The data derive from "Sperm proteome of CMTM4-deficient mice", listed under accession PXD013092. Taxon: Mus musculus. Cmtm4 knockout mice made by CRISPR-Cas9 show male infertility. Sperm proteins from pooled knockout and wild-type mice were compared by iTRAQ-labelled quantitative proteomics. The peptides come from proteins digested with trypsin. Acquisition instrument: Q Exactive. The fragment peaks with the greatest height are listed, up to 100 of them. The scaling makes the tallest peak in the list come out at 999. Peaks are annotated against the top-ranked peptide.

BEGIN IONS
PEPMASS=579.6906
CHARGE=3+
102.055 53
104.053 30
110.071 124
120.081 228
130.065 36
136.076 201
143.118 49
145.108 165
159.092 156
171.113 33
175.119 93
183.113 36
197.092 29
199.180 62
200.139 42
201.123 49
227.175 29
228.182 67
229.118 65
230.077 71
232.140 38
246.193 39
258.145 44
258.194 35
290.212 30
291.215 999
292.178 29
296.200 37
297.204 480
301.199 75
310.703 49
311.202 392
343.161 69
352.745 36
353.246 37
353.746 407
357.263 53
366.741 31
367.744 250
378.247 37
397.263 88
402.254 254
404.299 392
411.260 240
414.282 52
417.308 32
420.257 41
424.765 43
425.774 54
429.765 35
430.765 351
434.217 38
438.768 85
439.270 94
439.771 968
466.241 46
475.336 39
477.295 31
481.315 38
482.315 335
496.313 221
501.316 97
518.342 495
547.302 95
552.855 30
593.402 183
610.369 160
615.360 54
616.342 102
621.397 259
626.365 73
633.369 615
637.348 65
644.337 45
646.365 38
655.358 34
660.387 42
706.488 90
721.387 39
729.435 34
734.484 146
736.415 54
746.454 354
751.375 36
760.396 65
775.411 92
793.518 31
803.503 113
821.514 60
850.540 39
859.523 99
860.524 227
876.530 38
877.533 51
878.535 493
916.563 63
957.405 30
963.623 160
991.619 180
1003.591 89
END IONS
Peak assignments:
120.081  imm(F)
143.118  GL-CO internal
145.108  whole tag
171.113  GL internal
183.113  LS-H2O internal
199.180  LL-CO internal
201.123  LS internal
227.175  LL internal
229.118  LD internal
230.077  DN internal
258.145  LSG internal
291.215  y1
311.202  b3(2+)
343.161  LDN internal
367.744  b4(2+)
402.254  b5-H2O(2+)
404.299  y2
411.260  b5(2+)
417.308  b1
430.765  b6-H2O(2+)
439.771  b6(2+)
496.313  b7(2+)
501.316  y3-NH3
518.342  y3
552.855  b8(2+)
593.402  a3
610.369  b9(2+)
615.360  y4-H2O
616.342  y4-NH3
621.397  b3
633.369  y4
706.488  a4
734.484  b4
746.454  y5
793.518  a5
803.503  b5-H2O
821.514  b5
850.540  a6
860.524  b6-H2O
878.535  b6
916.563  y7
963.623  a7
991.619  b7
1003.591  y8
Best candidate: (+144.10)-K(+144.10)GFLSGLLDNIK(+144.10), probability 99%
Elemental formula: C72[13C]9H137N18[15N]3O20 | Calculated mass: 1736.0562 Da | Cleavages seen: 10 of 11 | Protein match: Mitochondrial import inner membrane translocase subunit TIM44 (Timm44, O35857) | Protein positions: 57-68